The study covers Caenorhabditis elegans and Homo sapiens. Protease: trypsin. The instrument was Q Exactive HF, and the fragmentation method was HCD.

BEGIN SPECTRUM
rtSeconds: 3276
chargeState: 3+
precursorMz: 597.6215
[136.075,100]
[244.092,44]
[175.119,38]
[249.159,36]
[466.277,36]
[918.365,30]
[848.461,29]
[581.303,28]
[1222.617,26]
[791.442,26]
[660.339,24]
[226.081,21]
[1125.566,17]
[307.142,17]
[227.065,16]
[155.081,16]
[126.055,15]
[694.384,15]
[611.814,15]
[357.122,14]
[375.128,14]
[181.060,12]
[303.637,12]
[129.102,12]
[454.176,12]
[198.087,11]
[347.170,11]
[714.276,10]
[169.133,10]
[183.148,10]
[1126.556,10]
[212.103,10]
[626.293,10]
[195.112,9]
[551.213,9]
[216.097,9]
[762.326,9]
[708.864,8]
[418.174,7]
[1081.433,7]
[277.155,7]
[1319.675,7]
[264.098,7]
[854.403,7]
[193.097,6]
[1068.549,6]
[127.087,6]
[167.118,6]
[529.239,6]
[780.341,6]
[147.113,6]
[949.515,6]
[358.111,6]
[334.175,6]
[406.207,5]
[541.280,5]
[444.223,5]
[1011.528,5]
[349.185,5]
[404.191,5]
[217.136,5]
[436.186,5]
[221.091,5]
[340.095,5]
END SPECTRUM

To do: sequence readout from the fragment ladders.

With a charge of 3+, the precursor at m/z 597.6215 amounts to 1789.843 Da as a neutral molecule.

y series, read from the C-terminus, beginning at water plus a proton (19.018):
y1 175.119: +156.101 = R
y3 466.277: +291.158 = a gap (could be K + Y, in either order)
y4 581.303: +115.026 = D
y5 694.384: +113.081 = L/I
y6 791.442: +97.058 = P
y7 848.461: +57.019 = G
y8 1011.528: +163.067 = Y
y9 1068.549: +57.021 = G
y10 1125.566: +57.017 = G
y11 1222.617: +97.051 = P
y12 1319.675: +97.058 = P
From the last y ion to the intact peptide (MH+): 471.17 = residues not identified by this step

b-ion series, N-terminus onward, starting at 1.007 (a proton):
b2 244.092: +243.085 = a gap (could be D + Q, or E + N, or G + W, in either order)
b3 375.128: +131.036 = M
b ion 780.341: +405.213 = residues not identified by this step

Joining the ladders at b 375.128 and y 1319.675: 97.05 = P

Combined: [243.085]MPPPGGYGPLD[291.158]R. These steps give only the mass of each gap. L = Leu or Ile.

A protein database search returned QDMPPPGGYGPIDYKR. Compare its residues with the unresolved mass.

243.085 = QD (calculated 243.086)
291.158 = YK (calculated 291.158)
Peptide mass: 1789.846 Da (calculated).

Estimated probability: 0.99
Ions assigned:
136.075 immonium Y
244.092 b2
175.119 y1
466.277 y3
848.461 y7
581.303 y4
1222.617 y11
791.442 y6
660.339 y12^2
226.081 b2-18
1125.566 y10
227.065 b2-17
155.081 int. PG
694.384 y5
611.814 y11^2
357.122 b3-18
375.128 b3
454.176 b4-18
212.103 int. PGG
195.112 int. PP
216.097 a2
762.326 b8-18
708.864 y13^2
1319.675 y12
193.097 int. GY-28
1068.549 y9
127.087 int. PG-28
167.118 int. PP-28
529.239 int. PPGGYG
780.341 b8
358.111 b3-17
406.207 int. PPPGG
1011.528 y8
349.185 int. PPPG
221.091 int. GY